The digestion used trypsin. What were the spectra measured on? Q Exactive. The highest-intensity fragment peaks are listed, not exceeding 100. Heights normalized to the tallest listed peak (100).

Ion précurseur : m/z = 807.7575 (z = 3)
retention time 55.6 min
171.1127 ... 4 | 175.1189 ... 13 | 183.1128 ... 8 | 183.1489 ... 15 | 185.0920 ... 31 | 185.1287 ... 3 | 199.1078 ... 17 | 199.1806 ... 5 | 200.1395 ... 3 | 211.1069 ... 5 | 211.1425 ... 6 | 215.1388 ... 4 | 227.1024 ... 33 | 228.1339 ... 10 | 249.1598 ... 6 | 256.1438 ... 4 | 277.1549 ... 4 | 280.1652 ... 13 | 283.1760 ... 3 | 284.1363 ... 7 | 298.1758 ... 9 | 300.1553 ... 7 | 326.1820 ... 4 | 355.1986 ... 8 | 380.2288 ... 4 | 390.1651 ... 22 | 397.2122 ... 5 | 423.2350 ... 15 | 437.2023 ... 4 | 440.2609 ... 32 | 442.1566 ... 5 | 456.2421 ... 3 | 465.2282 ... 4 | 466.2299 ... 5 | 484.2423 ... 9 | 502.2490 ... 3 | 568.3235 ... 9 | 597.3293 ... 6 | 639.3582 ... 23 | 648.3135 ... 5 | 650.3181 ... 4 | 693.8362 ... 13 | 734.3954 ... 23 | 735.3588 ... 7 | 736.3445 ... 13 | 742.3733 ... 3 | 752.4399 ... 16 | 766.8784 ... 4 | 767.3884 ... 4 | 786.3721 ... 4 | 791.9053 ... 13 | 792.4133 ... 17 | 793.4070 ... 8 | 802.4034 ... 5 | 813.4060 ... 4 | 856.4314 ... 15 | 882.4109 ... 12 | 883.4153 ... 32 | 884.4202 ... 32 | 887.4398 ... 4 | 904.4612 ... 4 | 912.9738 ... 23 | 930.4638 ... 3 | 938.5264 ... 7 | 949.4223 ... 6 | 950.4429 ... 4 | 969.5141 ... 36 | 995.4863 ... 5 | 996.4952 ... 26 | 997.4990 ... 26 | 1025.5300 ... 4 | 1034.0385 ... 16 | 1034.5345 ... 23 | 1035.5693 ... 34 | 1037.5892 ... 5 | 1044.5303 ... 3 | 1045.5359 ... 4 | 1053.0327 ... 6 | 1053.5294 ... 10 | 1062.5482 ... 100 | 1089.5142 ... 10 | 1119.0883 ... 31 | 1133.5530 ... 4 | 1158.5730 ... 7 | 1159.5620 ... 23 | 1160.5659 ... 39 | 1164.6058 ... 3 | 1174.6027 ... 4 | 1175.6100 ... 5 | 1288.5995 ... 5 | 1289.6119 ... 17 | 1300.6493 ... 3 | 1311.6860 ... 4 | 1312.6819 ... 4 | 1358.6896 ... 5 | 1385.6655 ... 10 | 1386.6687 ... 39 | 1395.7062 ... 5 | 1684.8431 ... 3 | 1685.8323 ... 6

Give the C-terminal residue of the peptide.
Arginine (R)

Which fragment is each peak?
175.1189 [y1+], 440.2609 [y4+], 568.3235 [y5+], 639.3582 [y6+], 752.4399 [y7+], 938.5264 [y8+], 1035.5693 [y9+], 1164.6058 [y10+], 1311.6860 [y11+], 734.3954 [y12++], 791.9053 [y13++], 856.4314 [y14++], 912.9738 [y15++], 969.5141 [y16++], 1034.0385 [y17++], 1062.5482 [y18++], 1119.0883 [y19++], 185.0920 [b2+], 298.1758 [b3+], 355.1986 [b4+], 484.2423 [b5+], 597.3293 [b6+], 742.3733 [b13++], 326.1820 [y3-NH3+], 423.2350 [y4-NH3+], 904.4612 [y15-NH3++], 1025.5300 [y17-NH3++], 1053.5294 [y18-H2O++], 280.1652 [b3-H2O+], 466.2299 [b5-H2O+], 456.2421 [a5+], 171.1127 [internal-IG], 183.1489 [internal-PI-CO], 185.1287 [internal-LA], 199.1078 [internal-EP-CO], 211.1425 [internal-PI], 227.1024 [internal-EP], 300.1553 [internal-IGE], 792.4133 [y13++ iso1], 1034.5345 [y17++ iso1], 1312.6819 [y11+ iso1]

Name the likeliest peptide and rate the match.
SPIGELIEN[+0.9840]RFEPWLAQPPAR
Probability: 0.99

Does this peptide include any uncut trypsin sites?
No cut occurred after R10, so the count is 1.

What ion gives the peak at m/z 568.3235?
The signal at m/z 568.3235 corresponds to y5+, namely the last 5 residues (QPPAR), charge 1+.